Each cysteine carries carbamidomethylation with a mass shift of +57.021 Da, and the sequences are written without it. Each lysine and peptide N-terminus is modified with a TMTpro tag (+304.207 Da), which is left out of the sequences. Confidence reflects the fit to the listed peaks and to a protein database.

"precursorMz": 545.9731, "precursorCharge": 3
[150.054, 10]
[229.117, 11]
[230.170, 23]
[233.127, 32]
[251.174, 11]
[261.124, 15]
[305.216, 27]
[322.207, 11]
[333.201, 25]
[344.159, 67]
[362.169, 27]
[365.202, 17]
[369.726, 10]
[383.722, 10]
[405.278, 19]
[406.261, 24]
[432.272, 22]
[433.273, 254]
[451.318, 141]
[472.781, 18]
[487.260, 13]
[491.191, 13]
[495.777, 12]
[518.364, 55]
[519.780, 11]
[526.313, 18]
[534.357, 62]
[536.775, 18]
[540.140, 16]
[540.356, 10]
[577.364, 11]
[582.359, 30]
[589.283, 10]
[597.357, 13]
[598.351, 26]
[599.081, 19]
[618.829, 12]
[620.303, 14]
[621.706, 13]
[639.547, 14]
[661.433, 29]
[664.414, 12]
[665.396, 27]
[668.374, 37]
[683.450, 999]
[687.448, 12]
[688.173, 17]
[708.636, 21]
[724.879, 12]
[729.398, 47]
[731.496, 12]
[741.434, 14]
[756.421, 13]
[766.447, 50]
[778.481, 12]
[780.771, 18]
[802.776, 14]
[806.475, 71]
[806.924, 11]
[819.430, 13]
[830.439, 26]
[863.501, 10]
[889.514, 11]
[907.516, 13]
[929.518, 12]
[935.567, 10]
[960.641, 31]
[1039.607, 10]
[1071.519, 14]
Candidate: QIPYTMM[Oxidation]K 0.60; alternatively QIPYTM[Oxidation]MK 0.35
Protein match: Solute carrier family 25 member 3 (SLC25A3, Q00325)
Protein's organism: Homo sapiens
Observed mass: 1634.897 Da
Peak assignments for the first candidate: cleaved tag at 305.216 | y3-CH4SO(2+) at 333.201 | internal PYT-H2O at 344.159 | internal PYT at 362.169 | y3(2+) at 365.202 | a1 at 405.278 | b1 at 433.273 | y1 at 451.318 | a2 at 518.364 | y2-CH4SO at 534.357 | y6-H2O(2+) at 536.775 | y2 at 598.351 | y3-CH4SO at 665.396 | y3 at 729.398 | y4-CH4SO at 766.447 | a4 at 778.481 | b4 at 806.475 | y4 at 830.439 | b5-H2O at 889.514 | b5 at 907.516

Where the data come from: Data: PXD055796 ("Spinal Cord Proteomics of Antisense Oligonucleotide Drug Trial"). Derived from Homo sapiens. Conditions of this sample: run type: fraction series; material: spinal cord tissue; extract: high-pH reversed-phase peptide fraction; fraction: 23. Proteolysis: trypsin. Precursors were fragmented using HCD; instrument: Orbitrap Astral.